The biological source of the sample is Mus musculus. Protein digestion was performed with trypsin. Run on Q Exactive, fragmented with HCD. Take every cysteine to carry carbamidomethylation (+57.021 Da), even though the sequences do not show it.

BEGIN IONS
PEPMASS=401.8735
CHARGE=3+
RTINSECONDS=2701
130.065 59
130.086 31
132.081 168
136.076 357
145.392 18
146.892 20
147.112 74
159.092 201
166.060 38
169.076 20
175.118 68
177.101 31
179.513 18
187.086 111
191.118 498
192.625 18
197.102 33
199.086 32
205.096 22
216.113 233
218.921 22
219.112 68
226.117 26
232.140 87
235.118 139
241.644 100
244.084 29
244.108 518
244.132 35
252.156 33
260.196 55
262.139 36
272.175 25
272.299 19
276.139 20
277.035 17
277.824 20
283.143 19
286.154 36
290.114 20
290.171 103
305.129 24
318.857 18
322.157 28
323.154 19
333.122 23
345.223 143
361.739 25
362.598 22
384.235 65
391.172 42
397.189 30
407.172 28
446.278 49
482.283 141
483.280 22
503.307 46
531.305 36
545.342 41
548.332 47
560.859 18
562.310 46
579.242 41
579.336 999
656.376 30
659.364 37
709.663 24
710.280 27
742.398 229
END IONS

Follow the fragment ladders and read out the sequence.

Neutral precursor mass: 1202.599 Da, from m/z 401.8735 at charge 3+.

Take water plus a proton (19.018) as the start and read the y series from the C-terminus:
y1 175.118: +156.100 = R
y2 232.140: +57.022 = G
y3 345.223: +113.083 = L/I
y4 482.283: +137.060 = H
y5 579.336: +97.053 = P
y6 742.398: +163.062 = Y
From the final y ion to the whole peptide (MH+): 461.21 = residues not identified by this step

That gives <gap 461.21>YPHLGR; these steps do not settle the rest. L = Leu or Ile.

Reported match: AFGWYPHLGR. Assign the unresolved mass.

461.21: AFGW, 461.206 by calculation
The peptide's calculated mass is 1202.599 Da.

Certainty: high, 99%
Assigned peaks: 136.076 imm. Y, 159.092 imm. W, 175.118 y1, 177.101 FG-CO internal, 191.118 a2, 205.096 FG internal, 216.113 GW-CO internal, 219.112 b2, 232.140 y2, 235.118 PH internal, 241.644 y4^2+, 244.108 GW internal, 290.171 y5^2+, 345.223 y3, 391.172 FGW internal, 407.172 GWY internal, 482.283 y4, 562.310 y5-NH3, 579.336 y5, 742.398 y6